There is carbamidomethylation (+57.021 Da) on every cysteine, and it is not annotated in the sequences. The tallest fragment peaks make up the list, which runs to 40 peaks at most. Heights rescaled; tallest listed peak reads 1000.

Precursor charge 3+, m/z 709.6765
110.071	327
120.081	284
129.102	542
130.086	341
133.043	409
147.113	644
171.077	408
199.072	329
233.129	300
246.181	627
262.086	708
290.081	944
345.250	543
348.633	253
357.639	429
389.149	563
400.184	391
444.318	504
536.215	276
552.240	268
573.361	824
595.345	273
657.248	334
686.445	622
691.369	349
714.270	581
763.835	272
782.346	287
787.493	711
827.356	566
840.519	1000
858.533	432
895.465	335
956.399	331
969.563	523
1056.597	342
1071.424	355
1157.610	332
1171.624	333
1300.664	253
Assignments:
147.113 y1 +K
246.181 y2 +V
345.250 y3 +V
444.318 y4 +V
573.361 y5 +E
686.445 y6 +L
787.493 y7 +T
858.533 y8 +A
969.563 y9 +E[Dehydrated]
1056.597 y10 +S
1171.624 y11 +D
1300.664 y12 +E
290.081 b2 +CE
389.149 b3 +V
657.248 b5 +MH
714.270 b6 +G
357.639 b6^2
827.356 b7 +I
956.399 b8 +E
1071.424 b9 +D
536.215 b9^2
129.102 y1-H2O
130.086 y1-NH3
840.519 y8-H2O
348.633 b6-H2O^2
133.043 a1
262.086 a2
171.077 internal SE[Dehydrated]-CO
199.072 internal SE[Dehydrated]
110.071 Imm-H
Peptide call: CEVMHGIEDSE[Dehydrated]ATLEVVVK
Assignment confidence: likely, 65%
Other contenders: CEVMHGIEDS[Dehydrated]EATLEVVVK [long shot, 25%]
The doubt is over which residue is modified.
Taxon: Homo sapiens
Neutral mass: 2126.008 Da

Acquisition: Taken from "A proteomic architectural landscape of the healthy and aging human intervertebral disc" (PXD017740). Derived from Homo sapiens. The digest was prepared with trypsin. Measured on Orbitrap Fusion Lumos (HCD).